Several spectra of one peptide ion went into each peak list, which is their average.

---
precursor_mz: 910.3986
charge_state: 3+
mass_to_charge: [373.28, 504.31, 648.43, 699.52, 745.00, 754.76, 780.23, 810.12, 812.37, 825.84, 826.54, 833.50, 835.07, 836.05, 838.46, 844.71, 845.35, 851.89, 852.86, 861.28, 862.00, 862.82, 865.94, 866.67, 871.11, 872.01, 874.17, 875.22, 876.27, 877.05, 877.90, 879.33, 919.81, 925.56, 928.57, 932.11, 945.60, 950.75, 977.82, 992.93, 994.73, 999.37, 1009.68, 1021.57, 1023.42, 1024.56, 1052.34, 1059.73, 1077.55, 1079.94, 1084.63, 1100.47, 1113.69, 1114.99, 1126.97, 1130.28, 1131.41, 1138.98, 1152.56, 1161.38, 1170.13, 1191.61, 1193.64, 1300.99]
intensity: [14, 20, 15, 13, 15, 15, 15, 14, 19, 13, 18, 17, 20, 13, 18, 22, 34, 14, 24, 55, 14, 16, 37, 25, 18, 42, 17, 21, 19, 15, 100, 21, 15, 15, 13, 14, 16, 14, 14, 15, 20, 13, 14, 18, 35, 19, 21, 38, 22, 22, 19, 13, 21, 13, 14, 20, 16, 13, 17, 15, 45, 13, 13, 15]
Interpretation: QGS(ph)VTEEIVEEEELDTEEVLEDK
Conf.: tentative
Close rivals: QGSVT(ph)EEIVEEEELDTEEVLEDK, speculative
Ions assigned under the best match: 373.28 is y3-H2O, 504.31 is y4, 861.28 is y7, 877.90 is precursor-H3PO4+++, 925.56 is b9-H3PO4, 999.37 is b17++, 1023.42 is b9, 1077.55 is y9, 1113.69 is b19++, 1152.56 is b10, 1170.13 is b20++, 1300.99 is y22++

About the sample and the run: The material is from Plasmodium falciparum. Peptide fragmentation: CID. MS2 resolution: low (0.5 m/z tolerance).